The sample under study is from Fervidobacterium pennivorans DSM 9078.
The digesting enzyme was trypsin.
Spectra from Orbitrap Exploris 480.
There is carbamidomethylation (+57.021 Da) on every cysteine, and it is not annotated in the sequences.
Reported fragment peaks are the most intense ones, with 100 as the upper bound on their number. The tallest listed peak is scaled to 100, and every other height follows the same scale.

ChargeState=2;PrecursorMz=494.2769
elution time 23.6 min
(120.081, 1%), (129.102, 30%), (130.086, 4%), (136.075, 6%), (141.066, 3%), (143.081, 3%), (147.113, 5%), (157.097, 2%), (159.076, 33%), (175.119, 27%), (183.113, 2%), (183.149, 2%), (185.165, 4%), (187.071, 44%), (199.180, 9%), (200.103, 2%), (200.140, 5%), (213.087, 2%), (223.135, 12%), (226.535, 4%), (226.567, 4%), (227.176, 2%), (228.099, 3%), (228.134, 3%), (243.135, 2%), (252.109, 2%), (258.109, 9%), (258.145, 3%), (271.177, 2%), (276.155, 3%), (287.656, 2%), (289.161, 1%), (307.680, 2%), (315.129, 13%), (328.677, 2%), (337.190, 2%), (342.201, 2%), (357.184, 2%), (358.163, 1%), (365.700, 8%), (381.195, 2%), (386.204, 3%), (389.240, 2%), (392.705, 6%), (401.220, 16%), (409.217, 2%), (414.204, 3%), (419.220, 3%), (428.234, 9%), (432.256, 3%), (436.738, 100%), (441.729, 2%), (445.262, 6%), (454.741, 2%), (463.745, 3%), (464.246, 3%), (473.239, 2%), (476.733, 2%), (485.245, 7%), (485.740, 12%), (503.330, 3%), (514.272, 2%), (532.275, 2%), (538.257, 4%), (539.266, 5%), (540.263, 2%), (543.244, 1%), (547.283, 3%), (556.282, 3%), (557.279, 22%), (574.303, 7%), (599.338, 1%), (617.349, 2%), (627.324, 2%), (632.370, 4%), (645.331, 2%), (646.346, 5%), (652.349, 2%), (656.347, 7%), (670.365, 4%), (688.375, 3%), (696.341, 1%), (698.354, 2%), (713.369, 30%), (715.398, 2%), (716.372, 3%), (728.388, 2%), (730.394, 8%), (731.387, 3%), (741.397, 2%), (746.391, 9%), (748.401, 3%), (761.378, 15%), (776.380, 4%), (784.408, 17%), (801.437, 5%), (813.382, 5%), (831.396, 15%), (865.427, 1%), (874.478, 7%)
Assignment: LLDVDKER - probable
Error: -0.4 ppm; Observed mass: 986.539 Da
Marked peaks:
175.12 y1
761.38 y6
199.18 a2
646.35 y5
547.28 y4
432.26 y3
342.20 b3
381.20 y6 2+
227.18 b2
Another precursor seems to contribute: IKEDIIEK (2+), giving y1 147.11, y2 276.16, y3 389.24, b5 599.34, y5 617.35, y6 746.39